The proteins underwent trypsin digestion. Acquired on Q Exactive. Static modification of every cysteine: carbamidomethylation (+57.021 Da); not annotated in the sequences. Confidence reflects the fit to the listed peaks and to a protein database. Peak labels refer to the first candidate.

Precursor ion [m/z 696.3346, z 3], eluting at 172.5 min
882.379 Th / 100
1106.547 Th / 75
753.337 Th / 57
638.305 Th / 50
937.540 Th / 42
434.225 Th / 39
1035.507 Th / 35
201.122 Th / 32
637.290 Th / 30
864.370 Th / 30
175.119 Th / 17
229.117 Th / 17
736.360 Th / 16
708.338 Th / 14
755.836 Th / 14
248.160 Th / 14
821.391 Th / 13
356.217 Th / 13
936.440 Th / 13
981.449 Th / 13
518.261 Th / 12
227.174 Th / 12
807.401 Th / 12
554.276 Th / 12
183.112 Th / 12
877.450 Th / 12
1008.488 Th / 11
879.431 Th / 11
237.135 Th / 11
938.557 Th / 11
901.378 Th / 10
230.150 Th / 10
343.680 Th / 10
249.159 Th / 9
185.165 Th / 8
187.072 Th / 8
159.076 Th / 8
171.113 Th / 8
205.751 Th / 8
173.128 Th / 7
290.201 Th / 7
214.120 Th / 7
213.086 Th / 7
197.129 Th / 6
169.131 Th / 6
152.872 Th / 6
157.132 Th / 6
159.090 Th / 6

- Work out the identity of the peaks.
  int DA-CO at 159.076 | int VA at 171.113 | int DA at 187.072 | int EV-CO at 201.122 | int EV at 229.117 | y2-H2O at 230.150 | int VH at 237.135 | y2 at 248.160 | y4 at 434.225 | b10²⁺ at 518.261 | b6 at 637.290 | y6 at 638.305 | b7 at 736.360 | y7 at 753.337 | b8 at 807.401 | y8-H2O at 864.370 | y8 at 882.379 | y9 at 981.449 | b10 at 1035.507 | b11 at 1106.547

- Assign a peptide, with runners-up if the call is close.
  VGDEVHVALDAVEDGFGETK 99%

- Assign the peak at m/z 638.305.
  m/z: 638.305 | Ion: y6 | Description: the last 6 residues (GFGETK), charge 1+

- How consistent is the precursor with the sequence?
  The calculated m/z comes out at 696.3358, for an error of -1.7 ppm.

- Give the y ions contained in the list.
  y2, y4, y6, y7, y8 and y9.